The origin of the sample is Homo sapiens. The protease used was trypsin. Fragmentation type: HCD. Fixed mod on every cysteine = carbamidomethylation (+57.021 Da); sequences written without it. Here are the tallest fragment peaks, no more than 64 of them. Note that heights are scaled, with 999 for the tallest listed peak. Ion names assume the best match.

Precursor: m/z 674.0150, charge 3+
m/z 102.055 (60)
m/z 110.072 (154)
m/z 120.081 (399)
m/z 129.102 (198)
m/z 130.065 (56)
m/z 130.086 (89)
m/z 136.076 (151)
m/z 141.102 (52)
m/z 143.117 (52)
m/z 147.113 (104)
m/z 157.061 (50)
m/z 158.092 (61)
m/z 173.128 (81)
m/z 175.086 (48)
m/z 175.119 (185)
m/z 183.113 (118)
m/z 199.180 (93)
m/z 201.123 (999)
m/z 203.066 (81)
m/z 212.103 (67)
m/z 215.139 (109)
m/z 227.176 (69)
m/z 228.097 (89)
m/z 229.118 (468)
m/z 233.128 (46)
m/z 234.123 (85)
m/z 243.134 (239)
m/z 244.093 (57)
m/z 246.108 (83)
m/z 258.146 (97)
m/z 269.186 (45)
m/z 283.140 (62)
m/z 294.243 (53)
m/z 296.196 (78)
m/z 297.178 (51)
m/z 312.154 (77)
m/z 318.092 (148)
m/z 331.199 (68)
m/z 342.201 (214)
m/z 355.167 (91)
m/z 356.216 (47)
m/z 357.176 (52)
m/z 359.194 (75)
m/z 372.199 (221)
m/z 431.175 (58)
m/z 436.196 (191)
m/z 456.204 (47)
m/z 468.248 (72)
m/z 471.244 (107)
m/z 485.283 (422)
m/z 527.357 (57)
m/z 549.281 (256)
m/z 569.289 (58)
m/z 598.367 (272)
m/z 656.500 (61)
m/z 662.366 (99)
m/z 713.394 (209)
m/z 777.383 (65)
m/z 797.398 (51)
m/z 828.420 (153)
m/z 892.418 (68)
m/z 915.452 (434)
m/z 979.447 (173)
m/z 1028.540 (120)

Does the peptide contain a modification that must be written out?
Yes, the peptide carries oxidation on M17.

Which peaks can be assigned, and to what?
175.119	y1 +R
436.196	y3 +NM[+15.9949]
549.281	y4 +I
662.366	y5 +I
777.383	y6 +D
892.418	y7 +D
979.447	y8 +S
229.118	b2 +DL
342.201	b3 +L
471.244	b4 +E
158.092	y1-NH3
372.199	y3-CH4SO
485.283	y4-CH4SO
598.367	y5-CH4SO
713.394	y6-CH4SO
828.420	y7-CH4SO
915.452	y8-CH4SO
1028.540	y9-CH4SO
797.398	b8-H2O
201.123	a2
228.097	internal TSG-H2O
246.108	internal TSG
258.146	internal SGL
318.092	internal SDD
356.216	internal LLE
359.194	internal TSGL
431.175	internal ISDD
102.055	imm(E)

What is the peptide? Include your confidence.
DLLEVTSGLISDDIINM[+15.9949]R
Assignment confidence: 0.99
Competing matches: nothing close

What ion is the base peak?
The peak at m/z 201.123 is assigned to a2, which represents the first 2 residues (DL), charge 1+, minus CO.

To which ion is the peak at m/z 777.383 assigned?
m/z 777.383 corresponds to y6, i.e. the last 6 residues (DIINMR), charge 1+.

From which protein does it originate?
Nuclear factor NF-kappa-B p105 subunit (NFKB1, P19838), residues 561 to 578.

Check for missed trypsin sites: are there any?
Missed cleavages: none.